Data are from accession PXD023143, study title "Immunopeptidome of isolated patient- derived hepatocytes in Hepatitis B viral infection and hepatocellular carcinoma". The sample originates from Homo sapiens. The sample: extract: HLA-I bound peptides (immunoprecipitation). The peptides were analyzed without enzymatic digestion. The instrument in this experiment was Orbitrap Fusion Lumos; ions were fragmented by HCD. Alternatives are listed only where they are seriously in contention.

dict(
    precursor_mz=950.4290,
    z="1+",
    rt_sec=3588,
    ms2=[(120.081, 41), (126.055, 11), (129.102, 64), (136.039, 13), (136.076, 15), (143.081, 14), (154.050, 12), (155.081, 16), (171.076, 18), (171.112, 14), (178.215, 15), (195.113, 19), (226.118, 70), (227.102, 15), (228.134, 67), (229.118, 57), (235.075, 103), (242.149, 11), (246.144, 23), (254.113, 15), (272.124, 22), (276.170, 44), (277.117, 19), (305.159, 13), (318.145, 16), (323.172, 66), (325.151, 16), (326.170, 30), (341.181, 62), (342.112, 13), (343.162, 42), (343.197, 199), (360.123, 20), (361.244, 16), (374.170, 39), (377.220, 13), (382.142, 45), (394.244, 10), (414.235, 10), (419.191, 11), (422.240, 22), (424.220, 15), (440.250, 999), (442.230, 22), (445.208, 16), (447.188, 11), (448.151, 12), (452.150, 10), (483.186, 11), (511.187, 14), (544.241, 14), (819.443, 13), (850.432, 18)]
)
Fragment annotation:
y(2)+ +QV 246.144
y(3)+ +P 343.197
y(4)+ +P 440.250
b(2)+ +SM(ox) 235.075
b(3)+ +F 382.142
b(4)+ +E 511.187
y(2)-H2O+ 228.134
y(4)-H2O+ 422.240
b(2)-CH4SO+ 171.076
b(3)-CH4SO+ 318.145
b(4)-CH4SO+ 447.188
b(5)-CH4SO+ 544.241
int(PP) 195.113
int(PQ) 226.118
int(EP) 227.102
int(FE) 277.117
int(PPQ) 323.172
int(FEP) 374.170
imm F 120.081
Putative peptide: SM(ox)FEPPQV, probability 99%
Formula: C42H63N9O14S
Calculated monoisotopic mass: 949.4215 Da
Matched intensity: 72%
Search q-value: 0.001
From protein: PALM2-AKAP2 fusion protein (PALM2AKAP2, Q9Y2D5)
Location: 853-860